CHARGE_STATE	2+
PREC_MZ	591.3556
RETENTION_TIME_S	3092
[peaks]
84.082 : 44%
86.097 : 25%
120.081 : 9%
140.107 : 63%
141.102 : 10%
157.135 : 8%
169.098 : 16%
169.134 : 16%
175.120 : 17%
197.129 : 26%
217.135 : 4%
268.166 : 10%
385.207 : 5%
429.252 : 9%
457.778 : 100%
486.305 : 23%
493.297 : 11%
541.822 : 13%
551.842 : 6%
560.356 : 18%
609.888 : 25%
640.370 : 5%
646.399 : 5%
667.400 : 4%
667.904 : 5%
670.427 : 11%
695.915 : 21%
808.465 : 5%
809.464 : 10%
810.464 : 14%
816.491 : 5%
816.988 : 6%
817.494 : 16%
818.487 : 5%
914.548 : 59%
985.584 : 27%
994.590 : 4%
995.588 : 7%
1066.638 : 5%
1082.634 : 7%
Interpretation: VPAPFK[+56.0262]PITR (prob. 0.90)
Calculated monoisotopic mass: 1180.6968 Da | Intensity explained: 60% | Bond coverage: 7 of 9 | From protein: Large ribosomal subunit protein uL16m (MRPL16, Q9NX20) | Location: 124-133 | Organism: Homo sapiens | Residues whose order the peaks leave open: P7-T9
Annotated peaks: 86.097 is immonium L/I, 120.081 is immonium F, 141.102 is int(PA-CO), 169.098 is int(PA), 169.134 is a(2), 175.120 is y(1), 197.129 is b(2), 268.166 is b(3), 429.252 is int(PFK[+56.0262]), 457.778 is y(7)(2+), 486.305 is y(4), 493.297 is y(8)(2+), 541.822 is y(9)(2+), 670.427 is y(5), 817.494 is y(6), 914.548 is y(7), 985.584 is y(8), 1082.634 is y(9)

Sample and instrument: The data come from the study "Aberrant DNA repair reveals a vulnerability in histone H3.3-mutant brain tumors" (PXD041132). The biological source of the sample is Homo sapiens. Sample conditions: strain: U2OS; material: cells (histone gel bands from total extract). Cleaved with trypsin. The fragmentation method was HCD, and the measurements were made on Q Exactive HF.